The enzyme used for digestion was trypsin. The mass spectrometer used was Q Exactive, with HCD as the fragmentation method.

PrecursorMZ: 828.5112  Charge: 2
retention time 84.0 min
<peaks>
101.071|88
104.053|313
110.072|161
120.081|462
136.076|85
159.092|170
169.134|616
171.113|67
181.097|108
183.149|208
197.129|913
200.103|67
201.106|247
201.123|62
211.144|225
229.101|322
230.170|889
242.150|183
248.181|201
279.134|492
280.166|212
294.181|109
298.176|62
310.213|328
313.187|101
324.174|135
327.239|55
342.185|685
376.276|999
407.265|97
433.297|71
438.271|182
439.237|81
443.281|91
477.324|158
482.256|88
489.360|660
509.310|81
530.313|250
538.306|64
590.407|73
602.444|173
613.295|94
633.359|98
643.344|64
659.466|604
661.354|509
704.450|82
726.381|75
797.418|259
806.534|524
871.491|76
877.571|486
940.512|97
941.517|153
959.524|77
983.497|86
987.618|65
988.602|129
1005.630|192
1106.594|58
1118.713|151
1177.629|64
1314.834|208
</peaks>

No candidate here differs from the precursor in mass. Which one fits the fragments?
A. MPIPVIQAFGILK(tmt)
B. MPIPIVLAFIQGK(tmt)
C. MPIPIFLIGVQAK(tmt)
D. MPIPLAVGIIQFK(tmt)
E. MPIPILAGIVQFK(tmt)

MPIPVIQAFGILK(tmt) (A).

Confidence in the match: 0.99
Peaks accounted for: 101.071 [imm Q], 104.053 [imm M], 120.081 [imm F], 169.134 [internal PV-CO], 171.113 [internal GI], 183.149 [internal PI-CO], 197.129 [internal PV], 200.103 [internal QA], 201.106 [a2], 211.144 [internal PI], 229.101 [b2], 230.170 [whole tag], 242.150 [internal IQ], 310.213 [internal IPV], 313.187 [internal IQA], 324.174 [b3-H2O], 342.185 [b3], 376.276 [y1], 407.265 [internal PIPV], 438.271 [internal PVIQ], 439.237 [b4], 489.360 [y2], 509.310 [internal PVIQA], 538.306 [b5], 602.444 [y3], 659.466 [y4], 806.534 [y5], 877.571 [y6], 988.602 [y7-NH3], 1005.630 [y7], 1118.713 [y8], 1314.834 [y10]